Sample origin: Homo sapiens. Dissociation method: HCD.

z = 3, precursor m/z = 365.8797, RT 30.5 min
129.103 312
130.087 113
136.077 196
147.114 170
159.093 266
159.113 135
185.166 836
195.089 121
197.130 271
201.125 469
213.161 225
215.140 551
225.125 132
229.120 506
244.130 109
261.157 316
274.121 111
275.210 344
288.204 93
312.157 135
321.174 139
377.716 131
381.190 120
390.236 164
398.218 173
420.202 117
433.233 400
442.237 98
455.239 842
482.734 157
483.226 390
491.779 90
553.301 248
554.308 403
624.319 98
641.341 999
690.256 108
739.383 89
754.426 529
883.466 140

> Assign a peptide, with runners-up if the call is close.
IVELSVGHNK
Estimated confidence: 99%
Could also be: none close

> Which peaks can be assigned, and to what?
y1 (147.11) | y2 (261.16) | y3 (398.22) | y4 (455.24) | y5 (554.31) | y6 (641.34) | y6(2+) (321.17) | y7 (754.43) | y7(2+) (377.72) | y8 (883.47) | y8(2+) (442.24) | b2 (213.16) | y1-H2O (129.10) | y1-NH3 (130.09) | y2-NH3 (244.13) | y3-NH3 (381.19) | y6-NH3 (624.32) | y8-H2O(2+) (433.23) | a2 (185.17) | int. GH (195.09) | int. LS (201.13) | int. VE (229.12)

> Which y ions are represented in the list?
y1, y2, y3, y4, y5, y6, y7 and y8.

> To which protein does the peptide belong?
Osteomodulin (OMD, Q99983), residues 282 to 291.

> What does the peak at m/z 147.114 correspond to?
The peak at m/z 147.114 is assigned to y1, which represents the last residue (K), charge 1+.